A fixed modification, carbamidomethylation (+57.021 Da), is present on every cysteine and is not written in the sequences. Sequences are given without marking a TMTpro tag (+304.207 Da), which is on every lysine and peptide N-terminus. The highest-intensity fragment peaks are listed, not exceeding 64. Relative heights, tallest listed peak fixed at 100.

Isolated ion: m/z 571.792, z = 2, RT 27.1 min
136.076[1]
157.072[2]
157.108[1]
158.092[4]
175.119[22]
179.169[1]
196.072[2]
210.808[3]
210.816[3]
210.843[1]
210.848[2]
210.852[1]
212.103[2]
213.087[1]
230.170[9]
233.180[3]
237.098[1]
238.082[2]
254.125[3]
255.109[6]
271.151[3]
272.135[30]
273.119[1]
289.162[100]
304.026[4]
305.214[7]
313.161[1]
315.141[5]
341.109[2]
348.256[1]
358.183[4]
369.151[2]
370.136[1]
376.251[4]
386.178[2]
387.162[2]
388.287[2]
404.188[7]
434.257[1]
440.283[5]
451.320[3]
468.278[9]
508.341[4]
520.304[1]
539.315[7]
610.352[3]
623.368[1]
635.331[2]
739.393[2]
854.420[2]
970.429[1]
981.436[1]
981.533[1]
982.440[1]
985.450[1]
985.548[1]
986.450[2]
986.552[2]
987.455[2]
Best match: YAAEN[Deamidated]NR [0.99]
Elemental formula: C42[13C]7H76N12[15N]2O17
Calculated monoisotopic mass: 1141.5688 Da
Intensity explained: 68%
Backbone bonds with an ion: 6 of 6
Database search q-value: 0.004
Protein match: Adenosine kinase (Adk, Q64640)
Residues: 201-207
Order not fixed by the main ion series: none
Labelled peaks: 175.119 is y1, 289.162 is y2, 404.188 is y3, 468.278 is b1, 539.315 is b2, 610.352 is b3, 739.393 is b4, 854.420 is b5, 157.108 is y1-H2O, 158.092 is y1-NH3, 271.151 is y2-H2O, 272.135 is y2-NH3, 386.178 is y3-H2O, 387.162 is y3-NH3, 440.283 is a1, 136.076 is Imm-Y, 305.214 is tag ion

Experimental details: The sample under study is from Rattus norvegicus. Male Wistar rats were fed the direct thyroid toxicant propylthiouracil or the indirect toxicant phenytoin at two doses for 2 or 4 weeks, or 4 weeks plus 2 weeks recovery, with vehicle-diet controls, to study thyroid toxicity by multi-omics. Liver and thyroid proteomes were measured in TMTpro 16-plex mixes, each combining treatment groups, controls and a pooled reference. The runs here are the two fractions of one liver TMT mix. The sample: strain: Wistar (RjHan:WI), male; material: liver; fraction: 2. Peptides were produced with trypsin as the protease. The instrument in this experiment was Q Exactive HF; ions were fragmented by HCD.